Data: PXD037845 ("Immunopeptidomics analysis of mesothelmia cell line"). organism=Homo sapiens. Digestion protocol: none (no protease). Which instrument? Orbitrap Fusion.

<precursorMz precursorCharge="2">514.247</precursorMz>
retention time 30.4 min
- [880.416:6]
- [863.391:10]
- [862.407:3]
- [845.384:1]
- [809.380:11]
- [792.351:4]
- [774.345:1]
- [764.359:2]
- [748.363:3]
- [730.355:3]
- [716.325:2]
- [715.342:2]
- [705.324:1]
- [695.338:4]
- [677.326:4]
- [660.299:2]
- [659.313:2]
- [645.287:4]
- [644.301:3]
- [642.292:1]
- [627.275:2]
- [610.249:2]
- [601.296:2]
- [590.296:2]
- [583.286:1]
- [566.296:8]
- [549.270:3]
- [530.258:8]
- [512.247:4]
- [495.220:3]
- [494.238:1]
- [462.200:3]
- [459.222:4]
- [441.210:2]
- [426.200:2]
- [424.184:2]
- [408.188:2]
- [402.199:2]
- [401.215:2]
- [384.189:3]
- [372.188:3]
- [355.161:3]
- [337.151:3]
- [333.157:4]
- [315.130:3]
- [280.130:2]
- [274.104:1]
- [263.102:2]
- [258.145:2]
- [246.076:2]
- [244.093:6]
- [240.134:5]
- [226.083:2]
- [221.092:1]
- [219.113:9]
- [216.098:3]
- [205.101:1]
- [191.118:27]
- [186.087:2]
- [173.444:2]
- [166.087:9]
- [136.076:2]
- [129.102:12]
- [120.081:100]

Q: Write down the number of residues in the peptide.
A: It has 9 residues.

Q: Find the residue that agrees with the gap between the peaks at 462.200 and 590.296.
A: Subtraction gives 128.096, which matches the residue mass of lysine (K) (128.095).

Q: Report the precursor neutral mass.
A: Applying (m/z − 1.00728) × 2 yields 1026.479 Da.

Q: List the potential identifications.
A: FANEKSANF
Certainty: 99%

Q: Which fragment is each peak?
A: immonium F 120.081, y1 166.087, internal AN 186.087, a2 191.118, internal NE-CO 216.098, b2 219.113, internal NE-H2O 226.083, internal EK-H2O 240.134, internal NE 244.093, internal EK 258.145, y2-NH3 263.102, y2 280.130, internal ANE 315.130, b3 333.157, internal NEK 372.188, internal KSAN 401.215, internal NEKS 459.222, b4 462.200, y5-NH3 549.270, y5 566.296, b5 590.296, b6-H2O 659.313, b6-NH3 660.299, b6 677.326, y6 695.338, b7-H2O 730.355, b7 748.363, y7-NH3 792.351, y7 809.380, b8-NH3 845.384, b8 862.407, y8-NH3 863.391, y8 880.416

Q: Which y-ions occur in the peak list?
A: y1, y2, y5, y6, y7 and y8.